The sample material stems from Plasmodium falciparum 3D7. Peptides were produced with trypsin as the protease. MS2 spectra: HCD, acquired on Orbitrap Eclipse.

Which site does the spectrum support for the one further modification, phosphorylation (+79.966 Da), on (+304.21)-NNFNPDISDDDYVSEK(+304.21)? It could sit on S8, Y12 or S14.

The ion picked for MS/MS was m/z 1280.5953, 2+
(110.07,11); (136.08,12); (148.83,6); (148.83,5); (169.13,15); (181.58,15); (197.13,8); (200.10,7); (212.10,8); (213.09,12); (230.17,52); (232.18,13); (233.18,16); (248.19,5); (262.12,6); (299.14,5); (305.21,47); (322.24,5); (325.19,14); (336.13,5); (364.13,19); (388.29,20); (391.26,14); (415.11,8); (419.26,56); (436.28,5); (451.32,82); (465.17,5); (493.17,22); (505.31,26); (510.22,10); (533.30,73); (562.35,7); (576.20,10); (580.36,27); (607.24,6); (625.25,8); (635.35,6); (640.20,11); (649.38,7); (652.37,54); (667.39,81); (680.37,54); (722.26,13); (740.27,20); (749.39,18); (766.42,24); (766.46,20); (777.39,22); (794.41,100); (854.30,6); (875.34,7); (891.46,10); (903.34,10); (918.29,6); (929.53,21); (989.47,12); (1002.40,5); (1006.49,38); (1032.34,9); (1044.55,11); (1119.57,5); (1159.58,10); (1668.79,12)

site: S8 | peptide: (+304.21)-NNFNPDIS(+79.97)DDDYVSEK(+304.21). Ion evidence (y5 at 929.53, y6 at 1044.55 and y7 at 1159.58) fits S8, not Y12. S8 fits y3 at 667.39, y4 at 766.46 and y5 at 929.53; the alternative, S14, fails to.

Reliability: secure
Ion assignments:
794.41 → b4
451.32 → y1
667.39 → y3
533.30 → b2
419.26 → b1
680.37 → b3
652.37 → a3
305.21 → intact tag
1006.49 → b6
580.36 → y2
505.31 → a2
766.42 → a4
493.17 → int PDIS(+79.97)
777.39 → b4-NH3
929.53 → y5
766.46 → y4
391.26 → a1
1668.79 → y12-H3PO4
989.47 → b6-NH3
136.08 → imm. Y
213.09 → int PD
1044.55 → y6
891.46 → b5
1159.58 → y7
212.10 → int NP
649.38 → y3-H2O
562.35 → y2-H2O
262.12 → int NF
1119.57 → b7